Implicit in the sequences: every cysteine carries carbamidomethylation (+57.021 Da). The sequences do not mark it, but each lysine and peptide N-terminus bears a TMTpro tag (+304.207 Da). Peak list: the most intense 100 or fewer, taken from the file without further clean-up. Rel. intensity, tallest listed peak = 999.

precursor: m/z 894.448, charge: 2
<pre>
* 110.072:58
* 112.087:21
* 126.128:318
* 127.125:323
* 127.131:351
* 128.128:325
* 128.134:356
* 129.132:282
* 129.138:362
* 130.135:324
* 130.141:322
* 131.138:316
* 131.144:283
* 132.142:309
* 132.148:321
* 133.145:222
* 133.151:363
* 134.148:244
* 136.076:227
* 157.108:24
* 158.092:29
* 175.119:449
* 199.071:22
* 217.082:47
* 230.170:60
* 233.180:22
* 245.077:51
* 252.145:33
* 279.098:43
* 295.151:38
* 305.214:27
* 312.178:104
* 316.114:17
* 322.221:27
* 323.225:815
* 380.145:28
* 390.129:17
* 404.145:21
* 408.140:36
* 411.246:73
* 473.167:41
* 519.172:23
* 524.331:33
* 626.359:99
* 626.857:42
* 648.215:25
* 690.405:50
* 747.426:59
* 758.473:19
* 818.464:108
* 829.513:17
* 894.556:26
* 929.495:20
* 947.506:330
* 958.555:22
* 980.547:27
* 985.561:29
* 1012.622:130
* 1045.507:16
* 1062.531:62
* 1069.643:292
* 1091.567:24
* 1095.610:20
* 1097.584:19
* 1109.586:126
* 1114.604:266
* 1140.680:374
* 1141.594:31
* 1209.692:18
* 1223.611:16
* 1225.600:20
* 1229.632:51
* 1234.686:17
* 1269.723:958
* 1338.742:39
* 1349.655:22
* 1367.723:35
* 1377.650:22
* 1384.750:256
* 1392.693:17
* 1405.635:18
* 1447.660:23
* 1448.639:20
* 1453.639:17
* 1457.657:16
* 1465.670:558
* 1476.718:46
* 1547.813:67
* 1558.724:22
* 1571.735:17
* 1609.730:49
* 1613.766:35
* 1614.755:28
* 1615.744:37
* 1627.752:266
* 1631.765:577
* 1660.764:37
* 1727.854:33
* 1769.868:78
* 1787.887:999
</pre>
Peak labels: y_1 at 175.119, y_2 at 312.178, y_3 at 411.246, y_4 at 524.331, y_6 at 690.405, y_7 at 747.426, y_8 at 818.464, y_9 at 947.506, b_10 at 1377.650, b_11 at 1476.718, b_12 at 1613.766, y_1-18 at 157.108, y_1-17 at 158.092, y_2-17 at 295.151, y_9-18 at 929.495, a_10 at 1349.655, precursor at 1787.887, H immonium at 110.072, R-17 immonium at 112.087, Y immonium at 136.076, cleaved tag at 305.214, reporter ion at 126.128, reporter ion at 127.125, reporter ion at 127.131, reporter ion at 128.128, reporter ion at 128.134, reporter ion at 129.132, reporter ion at 129.138, reporter ion at 130.135, reporter ion at 130.141, reporter ion at 131.138, reporter ion at 131.144, reporter ion at 132.142, reporter ion at 132.148, reporter ion at 133.145, reporter ion at 133.151, reporter ion at 134.148
Proposed sequence: DEYEEAGPS(-18.01)IVHR
ID confidence: 0.85
Alternatives: something else [0.15]
Modifications: dehydration on S9
Formula: C72[13C]7H119N19[15N]2O26
Calculated mass: 1786.8811 Da
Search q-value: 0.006
Protein: Actin, alpha cardiac muscle 1-like (LOC103048125, A0A9F2WJ48)
Position in protein: 185-197
Species: Python bivittatus

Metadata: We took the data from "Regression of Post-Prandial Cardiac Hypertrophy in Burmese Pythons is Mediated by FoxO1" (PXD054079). Sample origin: Python bivittatus. Recorded for this sample: material: heart ventricle tissue; mixed: pooled feeding timepoints (TMT multiplex). Peptides were generated by digestion with trypsin. Spectra from Q Exactive HF-X. Fragment m/z values are singly charged equivalents where a charge could be assigned, and as recorded otherwise.